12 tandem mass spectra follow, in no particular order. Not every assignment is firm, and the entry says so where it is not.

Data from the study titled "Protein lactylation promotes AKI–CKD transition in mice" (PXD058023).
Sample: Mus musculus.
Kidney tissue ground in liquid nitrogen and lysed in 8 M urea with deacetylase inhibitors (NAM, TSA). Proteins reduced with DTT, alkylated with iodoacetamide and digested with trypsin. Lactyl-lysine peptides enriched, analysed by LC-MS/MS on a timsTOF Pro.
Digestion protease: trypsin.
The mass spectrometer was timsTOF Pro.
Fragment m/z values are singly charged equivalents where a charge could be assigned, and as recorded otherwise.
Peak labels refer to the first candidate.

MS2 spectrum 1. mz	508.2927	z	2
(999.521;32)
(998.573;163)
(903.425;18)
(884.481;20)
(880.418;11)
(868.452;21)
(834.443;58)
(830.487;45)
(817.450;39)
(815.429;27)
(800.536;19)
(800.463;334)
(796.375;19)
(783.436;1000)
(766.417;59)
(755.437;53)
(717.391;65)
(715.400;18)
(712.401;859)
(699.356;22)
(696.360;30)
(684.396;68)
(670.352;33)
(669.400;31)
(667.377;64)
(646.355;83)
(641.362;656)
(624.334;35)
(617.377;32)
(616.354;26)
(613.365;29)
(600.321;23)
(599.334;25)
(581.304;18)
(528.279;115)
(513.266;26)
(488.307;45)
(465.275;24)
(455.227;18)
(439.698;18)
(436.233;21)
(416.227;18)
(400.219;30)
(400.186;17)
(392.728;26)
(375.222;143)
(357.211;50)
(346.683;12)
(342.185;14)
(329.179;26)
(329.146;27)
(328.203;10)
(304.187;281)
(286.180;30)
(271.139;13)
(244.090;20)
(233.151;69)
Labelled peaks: nothing assigned
Leading candidate: unassigned

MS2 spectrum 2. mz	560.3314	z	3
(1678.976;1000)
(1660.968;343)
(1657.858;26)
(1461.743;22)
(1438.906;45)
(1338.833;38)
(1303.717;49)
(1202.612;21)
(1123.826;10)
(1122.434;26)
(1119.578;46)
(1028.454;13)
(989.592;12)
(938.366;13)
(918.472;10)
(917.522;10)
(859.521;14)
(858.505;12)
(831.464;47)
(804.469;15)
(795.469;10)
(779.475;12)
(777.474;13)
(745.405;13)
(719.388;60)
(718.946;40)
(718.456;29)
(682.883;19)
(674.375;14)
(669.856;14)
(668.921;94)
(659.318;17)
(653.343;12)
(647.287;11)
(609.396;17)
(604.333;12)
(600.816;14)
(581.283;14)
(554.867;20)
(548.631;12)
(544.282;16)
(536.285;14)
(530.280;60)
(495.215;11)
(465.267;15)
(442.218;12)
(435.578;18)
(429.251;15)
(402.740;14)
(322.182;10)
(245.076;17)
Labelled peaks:
- 322.182: y2+
- 402.740: b7-H2O++
- 429.251: y6++
- 442.218: y3-NH3+
- 530.280: y4+
- 668.921: y10++
- 718.456: y11++
- 804.469: b7-H2O+
Leading candidate: ENVIRPILK(+86.04)AHFR - 0.40 or other - 0.60

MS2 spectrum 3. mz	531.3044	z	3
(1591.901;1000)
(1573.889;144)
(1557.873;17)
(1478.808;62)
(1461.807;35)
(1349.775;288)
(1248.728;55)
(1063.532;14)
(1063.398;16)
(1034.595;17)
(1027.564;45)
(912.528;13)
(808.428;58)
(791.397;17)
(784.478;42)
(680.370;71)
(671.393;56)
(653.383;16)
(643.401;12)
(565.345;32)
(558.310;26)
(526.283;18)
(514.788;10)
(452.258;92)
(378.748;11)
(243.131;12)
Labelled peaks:
- 243.131: b2+
- 452.258: y4+
- 558.310: b4+
- 565.345: y5+
- 643.401: a5+
- 653.383: b5-H2O+
- 671.393: b5+
- 680.370: y6+
- 784.478: b6+
- 791.397: y7-NH3+
- 808.428: y7+
- 912.528: b7+
- 1027.564: b8+
- 1034.595: y9+
- 1248.728: y10+
- 1349.775: y11+
- 1461.807: y12-NH3+
- 1478.808: y12+
- 1591.901: precursor+
Leading candidate: LETK(+86.04)LLQDLPAHK - 0.65 or other - 0.35

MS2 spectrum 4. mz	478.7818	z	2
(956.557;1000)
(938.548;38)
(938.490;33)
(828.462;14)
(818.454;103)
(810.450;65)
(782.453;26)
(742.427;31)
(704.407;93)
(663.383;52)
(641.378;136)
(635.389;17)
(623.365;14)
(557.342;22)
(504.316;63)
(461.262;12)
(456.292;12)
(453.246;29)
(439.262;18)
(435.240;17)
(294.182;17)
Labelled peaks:
- 294.182: y2+
- 435.240: b3-H2O+
- 453.246: b3+
- 504.316: y4+
- 635.389: a5+
- 641.378: y5+
- 663.383: b5+
- 742.427: y6+
- 782.453: a6+
- 810.450: b6+
- 956.557: precursor+
Leading candidate: K(+86.04)THPLFK - 0.90

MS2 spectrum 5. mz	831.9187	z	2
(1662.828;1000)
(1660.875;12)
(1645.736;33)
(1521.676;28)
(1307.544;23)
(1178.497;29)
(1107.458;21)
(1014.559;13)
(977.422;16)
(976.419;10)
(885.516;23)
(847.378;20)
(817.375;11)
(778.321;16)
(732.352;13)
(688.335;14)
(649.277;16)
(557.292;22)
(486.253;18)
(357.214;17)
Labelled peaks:
- 649.277: b5+
- 778.321: b6+
- 885.516: y7+
- 976.419: b8+
- 1014.559: y8+
- 1662.828: precursor+
Leading candidate: SC(+57.02)C(+57.02)KLEPTLK(+86.04)NAR - 0.30 or other - 0.70

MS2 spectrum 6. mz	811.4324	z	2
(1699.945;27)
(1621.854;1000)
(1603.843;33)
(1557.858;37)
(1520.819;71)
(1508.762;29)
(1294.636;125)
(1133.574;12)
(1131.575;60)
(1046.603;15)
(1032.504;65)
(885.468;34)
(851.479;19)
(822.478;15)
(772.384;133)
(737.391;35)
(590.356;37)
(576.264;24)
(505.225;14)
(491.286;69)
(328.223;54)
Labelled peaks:
- 328.223: b2+
- 491.286: b3+
- 505.225: y4+
- 576.264: y5+
- 590.356: b4+
- 737.391: b5+
- 772.384: y7+
- 885.468: y8+
- 1032.504: y9+
- 1046.603: b8+
- 1131.575: y10+
- 1294.636: y11+
- 1508.762: y12+
- 1621.854: precursor+
Leading candidate: LK(+86.04)YVM(+15.99)LPVADQDK - 0.90

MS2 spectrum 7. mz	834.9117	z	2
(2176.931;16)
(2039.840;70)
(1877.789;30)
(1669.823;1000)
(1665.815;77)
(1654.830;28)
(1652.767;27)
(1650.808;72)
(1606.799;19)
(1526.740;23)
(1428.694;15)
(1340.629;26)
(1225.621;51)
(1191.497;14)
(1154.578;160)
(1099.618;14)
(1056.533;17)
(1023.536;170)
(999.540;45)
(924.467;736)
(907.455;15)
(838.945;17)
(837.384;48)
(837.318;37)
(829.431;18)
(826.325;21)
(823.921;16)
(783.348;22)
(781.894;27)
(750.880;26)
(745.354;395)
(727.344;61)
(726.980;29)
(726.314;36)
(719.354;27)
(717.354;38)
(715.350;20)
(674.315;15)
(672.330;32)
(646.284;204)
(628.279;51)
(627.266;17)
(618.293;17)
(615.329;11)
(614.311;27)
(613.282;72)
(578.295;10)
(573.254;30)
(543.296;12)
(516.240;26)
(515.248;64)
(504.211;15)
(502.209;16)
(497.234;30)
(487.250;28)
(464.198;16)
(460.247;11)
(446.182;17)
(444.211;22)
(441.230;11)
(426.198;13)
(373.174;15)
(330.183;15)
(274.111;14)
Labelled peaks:
- 373.174: internal AVSD
- 426.198: b5-H2O+
- 444.211: b5+
- 487.250: a6+
- 497.234: b6-H2O+
- 515.248: b6+
- 613.282: y5+
- 618.293: a7+
- 628.279: b7-H2O+
- 646.284: b7+
- 727.344: b8-H2O+
- 745.354: b8+
- 924.467: y7+
- 1023.536: y8+
- 1056.533: b10+
- 1154.578: y9+
- 1225.621: y10+
- 1340.629: y11+
- 1526.740: y13+
Leading candidate: AAVSDAMVPK(+86.04)SSYEK - 0.90

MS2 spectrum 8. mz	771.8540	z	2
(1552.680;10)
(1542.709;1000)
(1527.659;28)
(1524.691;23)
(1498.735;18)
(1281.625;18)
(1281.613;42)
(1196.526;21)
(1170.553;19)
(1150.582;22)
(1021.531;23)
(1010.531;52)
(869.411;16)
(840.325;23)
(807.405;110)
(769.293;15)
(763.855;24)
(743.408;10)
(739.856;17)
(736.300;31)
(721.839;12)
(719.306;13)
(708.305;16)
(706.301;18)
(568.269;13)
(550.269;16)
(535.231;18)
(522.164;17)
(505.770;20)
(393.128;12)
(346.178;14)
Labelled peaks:
- 393.128: b3+
- 522.164: b4+
- 550.269: y4+
- 708.305: a5+
- 736.300: b5+
- 739.856: precursor-CH4SO++
- 743.408: y7-CH4SO+
- 807.405: y7+
- 1021.531: y8+
- 1150.582: y9+
- 1281.613: y10+
Leading candidate: TC(+57.02)MEK(+86.04)GSIM(+15.99)LDR - 0.40 or other - 0.60

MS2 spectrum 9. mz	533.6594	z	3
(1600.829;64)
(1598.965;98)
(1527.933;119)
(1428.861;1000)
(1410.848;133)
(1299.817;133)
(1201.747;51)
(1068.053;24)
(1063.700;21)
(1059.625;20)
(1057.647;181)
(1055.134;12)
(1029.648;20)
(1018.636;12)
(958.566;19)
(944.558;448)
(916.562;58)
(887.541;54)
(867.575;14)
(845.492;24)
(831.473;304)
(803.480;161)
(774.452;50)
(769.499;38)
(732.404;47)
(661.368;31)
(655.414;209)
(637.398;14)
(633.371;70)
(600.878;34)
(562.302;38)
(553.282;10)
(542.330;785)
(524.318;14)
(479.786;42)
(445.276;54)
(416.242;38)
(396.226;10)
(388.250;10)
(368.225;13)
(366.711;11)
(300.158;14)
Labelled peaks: nothing assigned
Leading candidate: unidentified

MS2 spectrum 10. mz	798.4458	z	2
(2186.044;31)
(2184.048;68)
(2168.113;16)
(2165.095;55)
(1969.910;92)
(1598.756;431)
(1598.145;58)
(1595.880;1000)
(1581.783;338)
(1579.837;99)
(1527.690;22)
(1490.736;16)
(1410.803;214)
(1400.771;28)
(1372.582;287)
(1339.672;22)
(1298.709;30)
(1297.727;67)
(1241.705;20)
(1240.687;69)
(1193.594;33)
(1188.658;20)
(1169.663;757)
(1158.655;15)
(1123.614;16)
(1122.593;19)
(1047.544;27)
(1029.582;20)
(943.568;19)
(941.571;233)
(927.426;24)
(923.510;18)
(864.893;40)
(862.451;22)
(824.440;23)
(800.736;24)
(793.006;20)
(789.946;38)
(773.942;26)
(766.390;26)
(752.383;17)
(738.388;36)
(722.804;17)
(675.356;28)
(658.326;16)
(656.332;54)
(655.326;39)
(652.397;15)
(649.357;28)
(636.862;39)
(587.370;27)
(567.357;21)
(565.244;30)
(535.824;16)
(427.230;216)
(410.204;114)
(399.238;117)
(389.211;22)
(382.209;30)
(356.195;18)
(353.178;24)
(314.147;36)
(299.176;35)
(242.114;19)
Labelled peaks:
- 299.176: b3+
- 356.195: b4+
- 399.238: a5+
- 410.204: b5-NH3+
- 427.230: b5+
- 587.370: y5+
- 649.357: y12++
- 655.326: b7+
- 752.383: b8+
- 789.946: precursor-NH3++
- 941.571: y8+
- 1169.663: y10+
- 1240.687: y11+
- 1297.727: y12+
- 1410.803: y13+
- 1595.880: precursor+
Leading candidate: GQIGAPMPGK(+72.02)VIDIK - 0.45 or GQIGAPMPGKVIDIK(+72.02) - 0.30 or other - 0.25
Localization is not certain.

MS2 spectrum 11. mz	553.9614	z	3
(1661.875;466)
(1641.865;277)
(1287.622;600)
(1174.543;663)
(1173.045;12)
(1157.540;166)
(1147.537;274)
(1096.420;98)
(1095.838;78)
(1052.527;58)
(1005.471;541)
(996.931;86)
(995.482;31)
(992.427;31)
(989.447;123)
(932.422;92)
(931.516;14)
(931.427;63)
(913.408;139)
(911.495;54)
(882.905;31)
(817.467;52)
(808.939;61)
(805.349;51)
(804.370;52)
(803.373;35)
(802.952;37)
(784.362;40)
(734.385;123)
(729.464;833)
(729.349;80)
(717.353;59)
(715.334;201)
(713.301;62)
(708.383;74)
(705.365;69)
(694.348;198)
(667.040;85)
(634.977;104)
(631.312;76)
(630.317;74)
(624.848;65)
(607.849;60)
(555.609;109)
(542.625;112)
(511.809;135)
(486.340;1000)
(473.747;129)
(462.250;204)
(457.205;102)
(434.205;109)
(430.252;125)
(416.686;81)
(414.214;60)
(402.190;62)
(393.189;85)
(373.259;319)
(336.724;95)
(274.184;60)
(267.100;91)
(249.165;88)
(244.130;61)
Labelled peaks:
- 244.130: internal GK(+58.01)
- 249.165: a2+
- 274.184: y2+
- 336.724: y5++
- 373.259: y3+
- 414.214: b3+
- 457.205: b8-H2O++
- 486.340: y4+
- 715.334: b6+
- 729.464: y6+
- 734.385: b13-H2O++
- 784.362: b7-H2O+
- 913.408: b8-H2O+
- 931.427: b8+
- 1174.543: b10+
- 1287.622: b11+
Leading candidate: LYHVSDSEGK(+58.01)LVVR - 0.75 or other - 0.25

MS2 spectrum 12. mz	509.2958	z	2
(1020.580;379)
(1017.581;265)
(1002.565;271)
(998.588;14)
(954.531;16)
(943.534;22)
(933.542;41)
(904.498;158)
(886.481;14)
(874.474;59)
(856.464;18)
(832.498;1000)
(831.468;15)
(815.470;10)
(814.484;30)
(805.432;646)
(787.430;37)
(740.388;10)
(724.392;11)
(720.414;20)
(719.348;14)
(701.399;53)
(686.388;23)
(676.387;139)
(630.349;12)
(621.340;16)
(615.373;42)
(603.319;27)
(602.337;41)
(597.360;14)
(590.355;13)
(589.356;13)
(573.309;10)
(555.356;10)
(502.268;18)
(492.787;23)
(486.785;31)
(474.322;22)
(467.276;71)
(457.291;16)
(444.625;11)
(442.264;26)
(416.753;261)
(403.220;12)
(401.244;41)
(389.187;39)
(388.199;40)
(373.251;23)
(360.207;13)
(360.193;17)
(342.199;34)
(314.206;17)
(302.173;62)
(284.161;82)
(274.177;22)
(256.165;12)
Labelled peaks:
- 314.206: a3+
- 342.199: b3+
- 403.220: y6++
- 474.322: y3+
- 589.356: y4+
- 676.387: y5+
- 740.388: b6-H2O+
- 787.430: y6-H2O+
- 805.432: y6+
- 886.481: y7-H2O+
- 904.498: y7+
- 1017.581: precursor+
Leading candidate: IVESDK(+86.04)LK - 0.80 or IVESDKLK(+86.04) - 0.05
Localization is not certain.